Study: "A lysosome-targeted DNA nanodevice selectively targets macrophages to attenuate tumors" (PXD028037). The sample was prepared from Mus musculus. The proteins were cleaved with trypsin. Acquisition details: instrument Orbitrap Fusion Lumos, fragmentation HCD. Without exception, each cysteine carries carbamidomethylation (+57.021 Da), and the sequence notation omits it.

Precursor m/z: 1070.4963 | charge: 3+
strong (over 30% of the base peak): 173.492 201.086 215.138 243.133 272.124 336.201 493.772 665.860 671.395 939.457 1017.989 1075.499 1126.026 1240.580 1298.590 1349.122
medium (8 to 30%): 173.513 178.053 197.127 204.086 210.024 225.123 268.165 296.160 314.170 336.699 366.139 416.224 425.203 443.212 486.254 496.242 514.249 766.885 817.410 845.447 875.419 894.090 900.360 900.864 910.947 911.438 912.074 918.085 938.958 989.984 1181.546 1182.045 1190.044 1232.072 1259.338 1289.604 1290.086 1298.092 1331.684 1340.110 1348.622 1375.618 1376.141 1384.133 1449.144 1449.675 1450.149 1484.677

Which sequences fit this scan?
ELAEATDTQTDGTGADTSDASSVSLDVRPGSR
Reliability: 99%

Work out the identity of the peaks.
y21++ (1017.989); y23++ (1126.026); y6 (671.395); y27++ M+1 (1349.122); a2 (215.138); int AE (201.086); y19++ M+1 (939.457); b2 (243.133); y26++ M+1 (1298.590); y13++ (665.860); y6++ (336.201); int AEA (272.124); y22++ (1075.499); y25++ (1240.580); y9++ (493.772); y24-NH3++ M+1 (1182.045); y16++ (817.410); b4-H2O (425.203); b3-H2O (296.160); y28++ (1384.133); y27++ (1348.622); y19++ (938.958); b3 (314.170); b4 (443.212); y4 (416.224); y26++ (1298.092); y24++ (1190.044); a5 (486.254); b5-H2O (496.242); y27-NH3++ (1340.110); y28-NH3++ (1375.618); y24-NH3++ (1181.546); b5 (514.249); y25-NH3++ (1232.072); y15++ (766.885); b2-H2O (225.123)

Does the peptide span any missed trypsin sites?
Count: 0.